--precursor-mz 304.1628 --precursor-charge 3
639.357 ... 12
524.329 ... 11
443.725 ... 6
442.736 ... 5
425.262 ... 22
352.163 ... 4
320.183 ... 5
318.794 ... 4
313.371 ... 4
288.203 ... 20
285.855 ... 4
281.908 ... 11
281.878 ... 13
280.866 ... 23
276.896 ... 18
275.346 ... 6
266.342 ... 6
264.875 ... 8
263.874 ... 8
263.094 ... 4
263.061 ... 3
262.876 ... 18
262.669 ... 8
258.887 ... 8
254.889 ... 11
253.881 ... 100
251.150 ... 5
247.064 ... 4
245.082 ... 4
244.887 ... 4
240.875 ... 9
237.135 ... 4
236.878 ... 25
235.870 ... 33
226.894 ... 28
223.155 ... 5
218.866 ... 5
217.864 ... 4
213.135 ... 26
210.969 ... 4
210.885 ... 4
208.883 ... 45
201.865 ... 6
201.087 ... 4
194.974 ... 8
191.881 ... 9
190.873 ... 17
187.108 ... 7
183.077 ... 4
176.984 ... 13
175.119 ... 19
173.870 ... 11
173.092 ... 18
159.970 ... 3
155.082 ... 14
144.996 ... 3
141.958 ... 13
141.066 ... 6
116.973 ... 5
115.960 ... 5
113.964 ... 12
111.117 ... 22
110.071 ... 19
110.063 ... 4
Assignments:
y1+: 175.119
y2+: 288.203
y3+: 425.262
y3++: 213.135
y4+: 524.329
y4++: 262.669
y5+: 639.357
y5++: 320.183
b2+: 201.087
b2-H2O+: 183.077
a2+: 173.092
DVH internal: 352.163
H immonium: 110.071
Interpretation: AEADVHIR (confidence 99%)
PTMs: none | Elemental formula: C38H63N13O13 | Error: -0.3 ppm | Intensity explained: 22% | Species: Oryctolagus cuniculus | Stretches of unproven order: A1-E2

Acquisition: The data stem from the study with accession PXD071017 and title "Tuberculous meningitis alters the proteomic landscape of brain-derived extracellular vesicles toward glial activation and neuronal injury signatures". Taxonomy: Oryctolagus cuniculus. Experimental condition: material: brain-derived extracellular vesicles. Protease used: trypsin. Instrument used: Orbitrap Exploris 240.